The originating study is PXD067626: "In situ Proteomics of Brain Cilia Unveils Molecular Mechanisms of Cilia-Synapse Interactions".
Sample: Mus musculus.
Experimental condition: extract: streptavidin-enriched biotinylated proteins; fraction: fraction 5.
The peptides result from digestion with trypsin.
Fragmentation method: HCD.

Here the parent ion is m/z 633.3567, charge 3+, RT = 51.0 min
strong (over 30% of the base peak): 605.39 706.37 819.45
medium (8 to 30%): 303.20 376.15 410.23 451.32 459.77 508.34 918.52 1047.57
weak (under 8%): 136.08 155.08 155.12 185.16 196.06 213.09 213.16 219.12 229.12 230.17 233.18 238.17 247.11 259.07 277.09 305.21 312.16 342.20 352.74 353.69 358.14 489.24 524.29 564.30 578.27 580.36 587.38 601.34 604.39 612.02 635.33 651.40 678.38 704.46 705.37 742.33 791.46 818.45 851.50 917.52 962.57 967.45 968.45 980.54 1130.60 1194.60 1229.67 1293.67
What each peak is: y1+ 451.32, y2+ 508.34, y3+ 605.39, y3++ 303.20, y4+ 704.46, y4++ 352.74, y5+ 851.50, y6+ 980.54, b3+ 564.30, b4+ 635.33, b5+ 706.37, b6+ 819.45, b7+ 918.52, b8+ 1047.57, b9+ 1194.60, b10+ 1293.67, y3-H2O+ 587.38, b9-CH4SO+ 1130.60, b10-CH4SO+ 1229.67, a5+ 678.38, a6+ 791.46, prec-CH4SO+++ 612.02, internal PG 155.08, internal IV-CO 185.16, internal IV 213.16, internal M(+15.99)V-CO 219.12, internal VE 229.12, internal M(+15.99)V 247.11, internal EM(+15.99)-H2O 259.07, internal EM(+15.99) 277.09, internal IVE 342.20, internal VEM(+15.99)-H2O 358.14, internal VEM(+15.99) 376.15, internal IVEM(+15.99) 489.24, whole tag 305.21
Proposed peptide: (+304.21)-SGDAAIVEM(+15.99)VPGK(+304.21)
Chance of being right: 0.99
Elemental formula: C70[13C]14H142N16[15N]4O26S
Calculated monoisotopic mass: 1897.0476 Da
Precursor mass error: +0.4 ppm
Intensity explained: 82%
Backbone bonds with an ion: 10 of 12
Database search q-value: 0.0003
Source protein: Elongation factor 1-alpha 2 (Eef1a2, P62631)
Location: 396-408
Taxon: Mus musculus